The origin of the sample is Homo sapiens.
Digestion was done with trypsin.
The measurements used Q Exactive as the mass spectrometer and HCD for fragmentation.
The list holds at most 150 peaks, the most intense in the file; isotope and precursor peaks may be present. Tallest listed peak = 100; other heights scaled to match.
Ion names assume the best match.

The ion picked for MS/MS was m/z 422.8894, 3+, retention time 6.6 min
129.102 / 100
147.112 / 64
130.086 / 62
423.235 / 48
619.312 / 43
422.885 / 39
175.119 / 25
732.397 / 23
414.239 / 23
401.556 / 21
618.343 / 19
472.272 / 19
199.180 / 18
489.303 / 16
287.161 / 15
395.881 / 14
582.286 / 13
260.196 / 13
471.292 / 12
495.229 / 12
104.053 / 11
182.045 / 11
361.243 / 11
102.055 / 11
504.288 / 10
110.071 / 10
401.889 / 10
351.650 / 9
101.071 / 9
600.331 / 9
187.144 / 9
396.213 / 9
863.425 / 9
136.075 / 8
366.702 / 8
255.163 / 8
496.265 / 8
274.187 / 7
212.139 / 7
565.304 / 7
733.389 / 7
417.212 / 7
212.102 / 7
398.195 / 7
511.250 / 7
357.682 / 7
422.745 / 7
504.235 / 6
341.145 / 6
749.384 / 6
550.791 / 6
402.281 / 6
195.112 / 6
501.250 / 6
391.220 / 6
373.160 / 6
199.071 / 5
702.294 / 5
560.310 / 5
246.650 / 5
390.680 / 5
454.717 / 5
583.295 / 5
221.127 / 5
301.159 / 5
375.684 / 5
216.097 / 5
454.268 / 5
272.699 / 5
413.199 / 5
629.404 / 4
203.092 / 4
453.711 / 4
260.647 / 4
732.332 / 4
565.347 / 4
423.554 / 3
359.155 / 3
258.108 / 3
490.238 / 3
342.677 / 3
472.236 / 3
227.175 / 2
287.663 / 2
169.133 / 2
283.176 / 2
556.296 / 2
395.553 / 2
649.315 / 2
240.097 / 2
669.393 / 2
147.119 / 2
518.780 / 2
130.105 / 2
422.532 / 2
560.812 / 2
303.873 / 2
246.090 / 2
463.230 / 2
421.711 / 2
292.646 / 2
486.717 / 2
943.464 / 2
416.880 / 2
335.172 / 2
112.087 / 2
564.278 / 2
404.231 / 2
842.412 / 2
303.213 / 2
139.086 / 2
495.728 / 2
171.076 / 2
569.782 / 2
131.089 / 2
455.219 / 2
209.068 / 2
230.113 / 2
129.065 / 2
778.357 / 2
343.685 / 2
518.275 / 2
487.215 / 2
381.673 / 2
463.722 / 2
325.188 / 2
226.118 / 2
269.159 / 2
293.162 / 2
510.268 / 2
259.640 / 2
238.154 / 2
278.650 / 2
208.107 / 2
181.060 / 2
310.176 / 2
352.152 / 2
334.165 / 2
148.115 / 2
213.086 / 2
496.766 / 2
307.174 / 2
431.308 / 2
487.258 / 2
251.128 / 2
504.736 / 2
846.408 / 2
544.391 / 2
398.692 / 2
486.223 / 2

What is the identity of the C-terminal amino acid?
It is lysine (K).

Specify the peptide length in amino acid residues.
The peptide has 10 residues.

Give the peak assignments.
147.112 (y1 +K) | 260.196 (y2 +I) | 361.243 (y3 +T) | 489.303 (y4 +Q) | 618.343 (y5 +E) | 749.384 (y6 +M) | 863.425 (y7 +N) | 496.265 (y8(2+) +K) | 560.310 (y9(2+) +K) | 404.231 (b3 +M(ox)KK) | 518.275 (b4 +N) | 259.640 (b4(2+)) | 649.315 (b5 +M) | 778.357 (b6 +E) | 453.711 (b7(2+) +Q) | 504.235 (b8(2+) +T) | 129.102 (y1-H2O) | 130.086 (y1-NH3) | 471.292 (y4-H2O) | 472.272 (y4-NH3) | 600.331 (y5-H2O) | 301.159 (y5-NH3(2+)) | 846.408 (y7-NH3) | 487.258 (y8-H2O(2+)) | 212.139 (b2-CH4SO) | 501.250 (b4-NH3) | 251.128 (b4-NH3(2+)) | 842.412 (b7-CH4SO) | 943.464 (b8-CH4SO) | 495.229 (b8-H2O(2+)) | 401.556 (parent-CH4SO(3+)) | 416.880 (parent-H2O(3+)) | 417.212 (parent-NH3(3+)) | 422.885 (parent(3+)) | 341.145 (internal-EQT-H2O) | 359.155 (internal-EQT) | 472.236 (internal-EQTI) | 101.071 (immonium Q) | 102.055 (immonium E) | 104.053 (immonium M) | 130.105 (y1-H2O+i) | 131.089 (y1-NH3+i) | 148.115 (y1+i) | 401.889 (parent-CH4SO(3+)+i) | 495.728 (b8-H2O(2+)+i) | 496.766 (y8(2+)+i) | 504.736 (b8(2+)+i) | 560.812 (y9(2+)+i)

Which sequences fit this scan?
* M(ox)KKNMEQTIK 99%